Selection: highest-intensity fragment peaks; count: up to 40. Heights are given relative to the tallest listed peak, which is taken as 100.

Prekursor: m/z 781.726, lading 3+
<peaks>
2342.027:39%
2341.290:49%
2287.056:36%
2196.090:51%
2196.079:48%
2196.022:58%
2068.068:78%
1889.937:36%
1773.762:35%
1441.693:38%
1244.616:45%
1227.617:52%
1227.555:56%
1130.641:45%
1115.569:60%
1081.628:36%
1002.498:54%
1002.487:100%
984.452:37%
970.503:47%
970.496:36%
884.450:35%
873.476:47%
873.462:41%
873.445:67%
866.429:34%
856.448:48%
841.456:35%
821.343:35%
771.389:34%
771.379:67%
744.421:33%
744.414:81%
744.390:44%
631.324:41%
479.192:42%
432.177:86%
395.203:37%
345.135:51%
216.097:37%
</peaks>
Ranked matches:
* (pyro)-QKSQSTQISQELEELRAEQQ 0.90
Molecular formula: C96H159N29O39 | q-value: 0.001 | From protein: Low affinity immunoglobulin epsilon Fc receptor (FCER2, P06734) | Location: 81-100
Peak assignments: 631.32 [y5+] | 744.39 [y6+] | 771.38 [b7+] | 856.45 [a8+] | 866.43 [b8-H2O+] | 873.45 [y7+] | 884.45 [b8+] | 970.50 [b17++] | 1002.49 [y8+] | 1115.57 [y9+] | 1244.62 [y10+] | 1441.69 [y12-H2O+]

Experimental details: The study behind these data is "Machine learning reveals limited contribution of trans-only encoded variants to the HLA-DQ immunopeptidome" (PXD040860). Source species: Homo sapiens. Sample conditions: run type: fraction series; strain: IHW09023; material: HLA-homozygous B lymphoblastoid cells; medium: RPMI with 15% fetal bovine serum and sodium pyruvate; extract: HLA-DQ-bound peptides (SPVL3 antibody affinity eluate); fraction: RP-HPLC fraction 22. The workflow contained no protease digestion step. MS instrument: TripleTOF 5600.